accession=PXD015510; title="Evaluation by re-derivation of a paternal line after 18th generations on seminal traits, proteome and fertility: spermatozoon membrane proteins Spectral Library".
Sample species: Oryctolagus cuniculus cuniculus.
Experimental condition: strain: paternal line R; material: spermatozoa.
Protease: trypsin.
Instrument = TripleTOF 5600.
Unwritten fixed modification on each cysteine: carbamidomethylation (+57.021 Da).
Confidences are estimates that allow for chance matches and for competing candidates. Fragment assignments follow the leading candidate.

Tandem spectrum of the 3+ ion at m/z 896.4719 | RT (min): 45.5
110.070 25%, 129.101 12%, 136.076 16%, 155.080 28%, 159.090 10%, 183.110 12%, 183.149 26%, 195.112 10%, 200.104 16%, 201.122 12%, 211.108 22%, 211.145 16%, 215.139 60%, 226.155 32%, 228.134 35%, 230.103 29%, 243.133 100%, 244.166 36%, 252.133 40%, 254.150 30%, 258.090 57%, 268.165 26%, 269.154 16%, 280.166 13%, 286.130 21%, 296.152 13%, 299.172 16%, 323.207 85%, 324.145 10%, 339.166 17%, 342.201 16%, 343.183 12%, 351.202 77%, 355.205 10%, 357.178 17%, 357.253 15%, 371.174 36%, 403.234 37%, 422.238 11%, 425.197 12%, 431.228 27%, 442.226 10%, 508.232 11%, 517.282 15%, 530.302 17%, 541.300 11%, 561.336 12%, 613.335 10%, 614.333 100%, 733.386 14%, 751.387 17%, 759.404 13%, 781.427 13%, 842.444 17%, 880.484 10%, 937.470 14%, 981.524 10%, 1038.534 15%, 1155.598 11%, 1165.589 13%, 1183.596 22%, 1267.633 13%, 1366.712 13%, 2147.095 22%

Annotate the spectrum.
110.07: H immonium, 136.08: Y immonium, 159.09: W immonium, 215.14: a2, 226.16: y2-H2O, 243.13: b2, 244.17: y2, 252.13: PPG internal, 254.15: PGV internal, 268.17: PIG internal, 299.17: VQA internal, 339.17: EVQ-H2O internal, 342.20: b3, 351.20: PPGV internal, 357.18: EVQ internal, 357.25: y3, 371.17: PCL internal, 425.20: TWH internal, 431.23: PIGY internal, 508.23: HPCL internal, 517.28: y4, 530.30: PIGYV internal, 541.30: b5, 614.33: y5, 751.39: y6, 937.47: y7, 1038.53: y8, 1267.63: y10, 1366.71: y11, 2147.10: y19

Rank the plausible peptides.
IEVQAPPGVPIGYVTQTWHPCLPK (confidence 0.99)

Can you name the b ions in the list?
b2, b3 and b5.

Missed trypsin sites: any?
Missed sites: 0.

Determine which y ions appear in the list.
y2, y3, y4, y5, y6, y7, y8, y10, y11 and y19.

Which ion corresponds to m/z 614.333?
m/z 614.333 is due to y5, that is, the last 5 residues (PCLPK), charge 1+.